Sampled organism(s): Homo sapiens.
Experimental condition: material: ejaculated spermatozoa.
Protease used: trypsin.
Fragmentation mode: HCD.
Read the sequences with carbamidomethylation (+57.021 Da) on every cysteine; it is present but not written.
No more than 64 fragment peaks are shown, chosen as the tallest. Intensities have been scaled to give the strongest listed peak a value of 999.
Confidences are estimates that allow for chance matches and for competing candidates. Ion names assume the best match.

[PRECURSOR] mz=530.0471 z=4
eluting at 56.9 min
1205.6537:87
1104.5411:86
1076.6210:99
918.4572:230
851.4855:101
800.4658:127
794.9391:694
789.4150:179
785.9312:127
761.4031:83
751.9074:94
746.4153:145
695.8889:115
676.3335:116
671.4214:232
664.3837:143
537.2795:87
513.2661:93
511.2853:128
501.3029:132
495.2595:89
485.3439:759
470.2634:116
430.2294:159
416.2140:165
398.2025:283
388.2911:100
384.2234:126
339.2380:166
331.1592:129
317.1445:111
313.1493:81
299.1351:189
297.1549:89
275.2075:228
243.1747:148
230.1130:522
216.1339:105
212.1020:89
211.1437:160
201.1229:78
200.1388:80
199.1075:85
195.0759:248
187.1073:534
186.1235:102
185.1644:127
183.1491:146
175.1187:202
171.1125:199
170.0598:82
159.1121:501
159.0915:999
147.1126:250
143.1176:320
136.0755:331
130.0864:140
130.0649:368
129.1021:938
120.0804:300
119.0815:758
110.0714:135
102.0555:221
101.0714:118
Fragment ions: imm. Q (101.07), imm. E (102.06), y1-H2O (129.10), y1-NH3 (130.09), imm. Y (136.08), y1 (147.11), imm. W (159.09), SV-CO internal (159.11), PT-CO internal (171.11), IP-CO internal (183.15), GK internal (186.12), SV internal (187.11), PT internal (199.11), IP internal (211.14), b2-H2O (212.10), b2 (230.11), y4²⁺ (243.17), y2 (275.21), b3-H2O (299.14), b3 (317.14), PLK internal (339.24), PTGK internal (384.22), y3 (388.29), b4-H2O (398.20), b4 (416.21), y4 (485.34), b5-H2O (511.29), PTGKE internal (513.27), y5 (671.42), PTGKEY internal (676.33), y11²⁺ (695.89), y12²⁺ (746.42), y13-H2O²⁺ (785.93), y13²⁺ (794.94), y6 (800.47), y14²⁺ (851.49), y8 (1076.62), y9 (1205.65)
Hits:
1) TQSVIPTGKEYLEWPLKK - 0.99
PTMs: none
Formula: C99H157N23O28
Precursor error: +1.2 ppm
Species: Homo sapiens
Precursor neutral mass: 2116.159 Da
Order taken from the database: T1-Q2, G8-K9, Y11-L12